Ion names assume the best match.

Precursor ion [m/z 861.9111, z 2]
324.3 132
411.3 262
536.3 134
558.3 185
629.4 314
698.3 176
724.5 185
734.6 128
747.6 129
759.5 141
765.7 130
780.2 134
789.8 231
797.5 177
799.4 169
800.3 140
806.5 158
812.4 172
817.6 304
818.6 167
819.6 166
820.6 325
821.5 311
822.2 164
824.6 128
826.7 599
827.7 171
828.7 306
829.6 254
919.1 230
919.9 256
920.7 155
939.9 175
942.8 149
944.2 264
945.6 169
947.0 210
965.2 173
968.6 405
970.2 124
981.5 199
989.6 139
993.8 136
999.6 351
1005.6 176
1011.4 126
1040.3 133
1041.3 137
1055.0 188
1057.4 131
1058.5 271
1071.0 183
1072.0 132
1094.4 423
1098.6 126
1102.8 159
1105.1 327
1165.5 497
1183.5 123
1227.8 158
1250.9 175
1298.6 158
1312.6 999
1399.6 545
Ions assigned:
- 324.3: y3 +PAH
- 411.3: y4 +S
- 558.3: y5 +F
- 629.4: y6 +A
- 999.6: y9 +EQI
- 1098.6: y10 +V
- 1227.8: y11 +E
- 1298.6: y12 +A
- 724.5: b6
- 981.5: b8 +EQ
- 1094.4: b9 +I
- 1165.5: b10 +A
- 1312.6: b11 +F
- 1399.6: b12 +S
Top candidate: NYFAEVEQIAFSPAH 0.99
Modifications: none
Molecular formula: C80H111N19O24
Mass error: +1.6 ppm
Share of listed intensity explained: 32%
Backbone bonds with an ion: 9 of 14
Protein match: Catalase (Cat, P17336)
Organism: Drosophila melanogaster
Observed mass: 1721.808 Da
Residues whose order the peaks leave open: N1-F3, E7-Q8, P13-H15

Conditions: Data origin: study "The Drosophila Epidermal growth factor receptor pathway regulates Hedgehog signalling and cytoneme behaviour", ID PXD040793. Sample origin: Drosophila melanogaster. For digestion, trypsin was used. Instrument: LTQ Orbitrap Velos, CID. Fragment masses are of low resolution, good to about 0.5 m/z.